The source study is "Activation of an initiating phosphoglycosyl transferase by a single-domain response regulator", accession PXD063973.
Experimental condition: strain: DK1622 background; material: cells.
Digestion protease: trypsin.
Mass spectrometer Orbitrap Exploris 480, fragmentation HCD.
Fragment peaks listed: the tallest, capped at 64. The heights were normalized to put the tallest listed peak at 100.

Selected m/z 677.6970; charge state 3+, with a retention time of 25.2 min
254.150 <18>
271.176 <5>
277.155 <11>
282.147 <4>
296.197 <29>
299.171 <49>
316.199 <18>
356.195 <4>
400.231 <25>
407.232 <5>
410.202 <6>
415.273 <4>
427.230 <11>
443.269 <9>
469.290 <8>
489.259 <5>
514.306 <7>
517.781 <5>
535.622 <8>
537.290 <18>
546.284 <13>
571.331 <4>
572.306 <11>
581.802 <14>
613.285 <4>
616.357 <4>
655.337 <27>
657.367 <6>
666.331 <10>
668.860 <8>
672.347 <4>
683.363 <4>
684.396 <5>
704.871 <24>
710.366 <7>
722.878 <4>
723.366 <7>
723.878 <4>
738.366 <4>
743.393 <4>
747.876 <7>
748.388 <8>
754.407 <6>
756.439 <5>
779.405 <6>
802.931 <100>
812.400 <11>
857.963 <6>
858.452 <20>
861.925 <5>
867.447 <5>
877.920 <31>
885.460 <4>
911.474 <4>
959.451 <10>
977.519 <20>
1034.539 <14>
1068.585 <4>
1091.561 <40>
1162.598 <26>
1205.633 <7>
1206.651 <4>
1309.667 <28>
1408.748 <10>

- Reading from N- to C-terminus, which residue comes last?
  The residue is arginine (R).

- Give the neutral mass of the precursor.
  2030.069 Da, the result of (m/z minus 1.00728) times 3.

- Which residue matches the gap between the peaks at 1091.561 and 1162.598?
  Taking the difference yields 71.037, in agreement with alanine (A), residue mass 71.037.

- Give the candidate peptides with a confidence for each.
  ANLQPVVFAGGPTLEHPQR
Confidence: 0.99
Alternative assignments: nothing close

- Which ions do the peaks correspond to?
  271.176  a3
282.147  b3-NH3
296.197  PVV internal
299.171  b3
356.195  NLQ internal
400.231  y3
410.202  b4-NH3
427.230  b4
443.269  PVVF internal
489.259  y8++
514.306  PVVFA internal
537.290  y4
546.284  y10++
581.802  y11++
655.337  y12++
666.331  y5
704.871  y13++
754.407  y14++
802.931  y15++
857.963  y16-H2O++
858.452  y16-NH3++
977.519  y8
1034.539  y9
1091.561  y10
1162.598  y11
1309.667  y12